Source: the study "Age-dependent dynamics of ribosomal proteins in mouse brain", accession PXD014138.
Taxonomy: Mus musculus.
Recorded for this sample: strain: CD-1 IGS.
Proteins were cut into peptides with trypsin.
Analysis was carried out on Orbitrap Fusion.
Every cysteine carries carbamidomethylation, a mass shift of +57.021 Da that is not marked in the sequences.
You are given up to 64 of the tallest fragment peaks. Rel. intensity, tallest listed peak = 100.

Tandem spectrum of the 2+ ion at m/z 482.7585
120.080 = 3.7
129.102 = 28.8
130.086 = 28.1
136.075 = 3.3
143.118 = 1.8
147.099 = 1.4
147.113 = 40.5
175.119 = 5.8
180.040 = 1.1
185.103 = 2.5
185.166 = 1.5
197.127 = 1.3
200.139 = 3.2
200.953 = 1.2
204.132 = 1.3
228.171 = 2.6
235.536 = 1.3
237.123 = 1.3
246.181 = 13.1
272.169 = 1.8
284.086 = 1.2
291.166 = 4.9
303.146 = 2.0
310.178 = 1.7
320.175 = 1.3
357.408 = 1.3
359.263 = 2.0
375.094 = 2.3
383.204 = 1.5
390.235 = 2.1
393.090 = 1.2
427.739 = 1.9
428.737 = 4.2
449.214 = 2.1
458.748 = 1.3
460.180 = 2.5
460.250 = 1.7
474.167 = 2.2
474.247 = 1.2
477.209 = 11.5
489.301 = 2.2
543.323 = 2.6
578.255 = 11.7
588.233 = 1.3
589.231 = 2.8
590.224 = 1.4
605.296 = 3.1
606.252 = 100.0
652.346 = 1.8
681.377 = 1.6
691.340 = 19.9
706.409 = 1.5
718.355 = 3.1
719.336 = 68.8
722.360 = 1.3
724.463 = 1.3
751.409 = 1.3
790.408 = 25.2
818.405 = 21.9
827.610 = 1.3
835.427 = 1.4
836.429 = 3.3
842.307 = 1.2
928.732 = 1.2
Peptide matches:
  (+27.99)-RYEEIVK [moderate]
Precursor neutral mass: 963.502 Da
Fragment matches: y1 (147.11), y2 (246.18), y3 (359.26), b1 (185.10), b3 (477.21), b4 (606.25), b5 (719.34), b6 (818.41), y1-H2O (129.10), y1-NH3 (130.09), y2-H2O (228.17), b3-NH3 (460.18), b4-NH3 (589.23), a2 (320.18), a3 (449.21), a4 (578.26), a5 (691.34), a6 (790.41), precursor-NH3^2 (474.25), imm Y (136.08)